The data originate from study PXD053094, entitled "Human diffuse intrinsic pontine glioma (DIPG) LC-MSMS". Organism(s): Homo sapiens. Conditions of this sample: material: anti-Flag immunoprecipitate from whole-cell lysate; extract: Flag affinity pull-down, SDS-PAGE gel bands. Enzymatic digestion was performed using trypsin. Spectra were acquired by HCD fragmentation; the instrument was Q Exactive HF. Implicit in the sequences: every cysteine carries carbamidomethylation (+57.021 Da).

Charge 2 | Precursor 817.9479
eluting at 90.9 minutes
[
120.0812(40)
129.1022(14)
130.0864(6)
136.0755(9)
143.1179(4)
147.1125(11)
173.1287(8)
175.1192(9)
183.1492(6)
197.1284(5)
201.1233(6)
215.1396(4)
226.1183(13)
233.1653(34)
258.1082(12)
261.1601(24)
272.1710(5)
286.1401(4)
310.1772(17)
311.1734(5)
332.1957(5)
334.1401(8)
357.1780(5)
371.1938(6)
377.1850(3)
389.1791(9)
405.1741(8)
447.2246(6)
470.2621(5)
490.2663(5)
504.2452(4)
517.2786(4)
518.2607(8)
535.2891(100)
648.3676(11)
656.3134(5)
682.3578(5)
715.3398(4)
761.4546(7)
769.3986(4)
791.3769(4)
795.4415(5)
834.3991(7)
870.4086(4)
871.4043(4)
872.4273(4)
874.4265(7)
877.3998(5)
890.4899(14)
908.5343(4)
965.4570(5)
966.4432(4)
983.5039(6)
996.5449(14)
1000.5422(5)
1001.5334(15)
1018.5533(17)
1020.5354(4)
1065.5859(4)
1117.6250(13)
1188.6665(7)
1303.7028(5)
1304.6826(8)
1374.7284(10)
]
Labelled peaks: 147.1125 y1 +K, 310.1772 y2 +Y, 535.2891 y4 +PQ, 648.3676 y5 +L, 761.4546 y6 +L, 890.4899 y7 +E, 1018.5533 y8 +Q, 1117.6250 y9 +V, 1188.6665 y10 +A, 1303.7028 y11 +D, 1374.7284 y12 +A, 261.1601 b2 +LF, 332.1957 b3 +A, 447.2246 b4 +D, 518.2607 b5 +A, 874.4265 b8 +VQE, 129.1022 y1-H2O, 130.0864 y1-NH3, 517.2786 y4-H2O, 1000.5422 y8-H2O, 1001.5334 y8-NH3, 233.1653 a2, 490.2663 a5, 226.1183 int(PQ), 258.1082 int(QE), 286.1401 int(DAV), 334.1401 int(FAD), 357.1780 int(VQE), 371.1938 int(QEL), 389.1791 int(PQY), 405.1741 int(FADA), 470.2621 int(VQEL), 120.0812 imm(F), 136.0755 imm(Y)
Possible sequences:
1. LFADAVQELLPQYK (confidence 99%)
Modified residues: none
Precursor error: +5.9 ppm
Backbone bonds with an ion: 11 of 13
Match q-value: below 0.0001
Source protein: DNA replication licensing factor MCM7 (MCM7, P33993)
Protein's organism: Homo sapiens